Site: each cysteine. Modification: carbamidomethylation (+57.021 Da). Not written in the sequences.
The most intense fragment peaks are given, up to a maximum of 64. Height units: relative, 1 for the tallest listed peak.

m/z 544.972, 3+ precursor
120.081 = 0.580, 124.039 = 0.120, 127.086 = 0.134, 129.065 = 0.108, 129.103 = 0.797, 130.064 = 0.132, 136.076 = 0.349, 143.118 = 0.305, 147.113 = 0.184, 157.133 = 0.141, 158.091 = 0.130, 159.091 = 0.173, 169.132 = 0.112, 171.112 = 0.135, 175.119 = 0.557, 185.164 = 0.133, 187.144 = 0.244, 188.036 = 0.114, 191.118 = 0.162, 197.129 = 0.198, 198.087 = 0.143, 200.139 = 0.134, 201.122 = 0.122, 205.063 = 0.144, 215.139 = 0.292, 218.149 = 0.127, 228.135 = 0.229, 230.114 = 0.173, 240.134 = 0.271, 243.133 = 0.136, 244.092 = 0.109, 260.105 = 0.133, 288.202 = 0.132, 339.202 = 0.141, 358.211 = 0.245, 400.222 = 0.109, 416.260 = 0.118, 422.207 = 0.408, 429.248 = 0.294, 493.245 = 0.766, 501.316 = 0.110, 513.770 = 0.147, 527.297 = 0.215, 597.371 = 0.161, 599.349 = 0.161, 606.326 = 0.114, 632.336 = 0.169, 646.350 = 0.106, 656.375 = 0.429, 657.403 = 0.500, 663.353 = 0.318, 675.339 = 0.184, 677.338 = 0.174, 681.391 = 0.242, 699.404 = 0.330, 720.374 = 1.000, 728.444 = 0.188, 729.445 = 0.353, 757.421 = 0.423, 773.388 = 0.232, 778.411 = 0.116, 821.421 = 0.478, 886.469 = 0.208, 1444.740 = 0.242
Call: EKVITQLTGGLAGM[Oxidation]AK (confidence 99%)
Modified residues: oxidation on M14
Formula: C70H125N19O23S
Monoisotopic mass: 1631.8916 Da
Explained intensity: 47%
Bond coverage: 9 of 15
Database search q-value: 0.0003
Neutral mass: 1631.894 Da
Stretches of unproven order: E1-Q6, G13-M14
Identified fragments: y1 147.11 | y2 218.15 | y4 422.21 | y5 493.25 | y6 606.33 | y7 663.35 | y8 720.37 | y9 821.42 | b6 699.40 | y1-H2O 129.10 | y2-H2O 200.14 | y2-NH3 201.12 | y4-CH4SO 358.21 | y5-CH4SO 429.25 | y7-CH4SO 599.35 | y8-CH4SO 656.38 | y9-CH4SO 757.42 | b2-H2O 240.13 | b3-H2O 339.20 | b6-H2O 681.39 | GGL internal 228.14 | QLTG internal 400.22

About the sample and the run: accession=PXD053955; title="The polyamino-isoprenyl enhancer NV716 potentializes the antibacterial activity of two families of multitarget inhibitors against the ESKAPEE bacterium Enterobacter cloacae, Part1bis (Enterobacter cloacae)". Material from Enterobacter cloacae was analysed. Sample details: strain: ATCC 23355; material: cell lysate; extract: streptavidin enrichment of click-labelled proteins. The proteins had been digested by trypsin. Spectra from Q Exactive Plus. These are deconvoluted peaks, so an ion of higher charge, the precursor included, can appear at its 1+ m/z.